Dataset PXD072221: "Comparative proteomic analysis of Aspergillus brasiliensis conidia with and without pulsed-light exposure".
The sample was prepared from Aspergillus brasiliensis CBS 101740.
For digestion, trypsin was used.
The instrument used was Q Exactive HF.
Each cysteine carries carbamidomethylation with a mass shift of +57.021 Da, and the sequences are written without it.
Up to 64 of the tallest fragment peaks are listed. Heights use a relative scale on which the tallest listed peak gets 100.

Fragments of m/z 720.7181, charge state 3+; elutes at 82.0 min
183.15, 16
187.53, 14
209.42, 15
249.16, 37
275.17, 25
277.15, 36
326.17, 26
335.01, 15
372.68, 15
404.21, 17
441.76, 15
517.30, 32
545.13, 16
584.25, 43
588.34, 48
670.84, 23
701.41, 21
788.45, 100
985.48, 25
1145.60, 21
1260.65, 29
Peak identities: a2 (249.16); y3 (275.17); b2 (277.15); internal-PLD (326.17); y4 (404.21); y5 (517.30); internal-PLDEE (584.25); y6 (588.34); y7 (701.41); y8 (788.45); y11 (1145.60); y12 (1260.65)
Candidates, best first:
1. LYLTAQPLDEEVSLAIEAGK	90%
PTMs: none
Theoretical neutral mass: 2159.1362 Da
Bonds covered: 9 of 19
Taxon: Aspergillus brasiliensis
Neutral mass: 2159.132 Da
Order not shown by the fragments: L1-Y2, L3-L8, E10-V12, A18-K20